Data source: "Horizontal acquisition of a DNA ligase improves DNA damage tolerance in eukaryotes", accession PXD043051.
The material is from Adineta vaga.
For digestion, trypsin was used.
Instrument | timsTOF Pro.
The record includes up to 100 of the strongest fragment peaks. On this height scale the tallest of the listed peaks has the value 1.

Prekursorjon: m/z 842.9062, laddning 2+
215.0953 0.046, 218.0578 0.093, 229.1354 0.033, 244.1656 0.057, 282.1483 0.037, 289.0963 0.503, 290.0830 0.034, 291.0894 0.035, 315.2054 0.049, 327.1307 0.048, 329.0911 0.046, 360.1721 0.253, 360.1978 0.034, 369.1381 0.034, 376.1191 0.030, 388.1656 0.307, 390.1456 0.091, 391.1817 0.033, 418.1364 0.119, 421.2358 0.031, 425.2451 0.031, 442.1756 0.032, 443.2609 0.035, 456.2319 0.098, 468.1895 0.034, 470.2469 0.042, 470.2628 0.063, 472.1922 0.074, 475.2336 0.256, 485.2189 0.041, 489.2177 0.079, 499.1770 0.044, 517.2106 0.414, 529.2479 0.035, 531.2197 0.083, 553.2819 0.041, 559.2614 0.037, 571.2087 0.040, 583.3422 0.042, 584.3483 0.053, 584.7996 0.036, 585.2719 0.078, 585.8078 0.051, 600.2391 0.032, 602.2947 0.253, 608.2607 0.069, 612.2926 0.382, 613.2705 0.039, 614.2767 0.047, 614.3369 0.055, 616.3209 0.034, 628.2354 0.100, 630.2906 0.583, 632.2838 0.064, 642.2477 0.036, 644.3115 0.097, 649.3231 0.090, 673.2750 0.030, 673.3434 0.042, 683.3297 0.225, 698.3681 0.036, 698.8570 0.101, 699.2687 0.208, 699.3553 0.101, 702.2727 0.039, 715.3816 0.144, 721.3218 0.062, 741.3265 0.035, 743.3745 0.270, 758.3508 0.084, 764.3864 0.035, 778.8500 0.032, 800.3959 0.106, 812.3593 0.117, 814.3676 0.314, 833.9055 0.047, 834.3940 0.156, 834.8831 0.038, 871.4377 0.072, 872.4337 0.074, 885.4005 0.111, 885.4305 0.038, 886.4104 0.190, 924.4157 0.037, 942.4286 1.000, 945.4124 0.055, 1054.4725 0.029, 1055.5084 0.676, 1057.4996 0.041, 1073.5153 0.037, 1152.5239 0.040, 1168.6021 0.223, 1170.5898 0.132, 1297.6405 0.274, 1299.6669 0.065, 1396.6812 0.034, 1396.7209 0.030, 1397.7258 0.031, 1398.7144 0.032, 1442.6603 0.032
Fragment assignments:
244.1656,y2 +PK
315.2054,y3 +A
475.2336,y4 +C(+57.02)
612.2926,y5 +H
683.3297,y6 +A
814.3676,y7 +M
885.4005,y8 +A
942.4286,y9 +G
1055.5084,y10 +L
1168.6021,y11 +L
584.7996,y11^2
1297.6405,y12 +E
649.3231,y12^2
1396.7209,y13 +V
698.8570,y13^2
218.0578,b2 +C(+57.02)G
289.0963,b3 +A
388.1656,b4 +V
517.2106,b5 +E
630.2906,b6 +L
743.3745,b7 +L
800.3959,b8 +G
871.4377,b9 +A
1073.5153,b11 +MA
721.3218,b14^2 +HC(+57.02)A
360.1721,a4
602.2947,a6
715.3816,a7
833.9055,p-18^2
834.3940,p-17^2
699.3553,y13^2 M+1
872.4337,b9 M+1
1397.7258,y13 M+1
Top hit: C(+57.02)GAVELLGAMAHC(+57.02)APK
Match probability: 0.99
Calculated monoisotopic mass: 1683.7895 Da; Intensity explained: 67%; Bond coverage: 13 of 15; Neutral mass: 1683.798 Da; Stretches of unproven order: C1-G2, P15-K16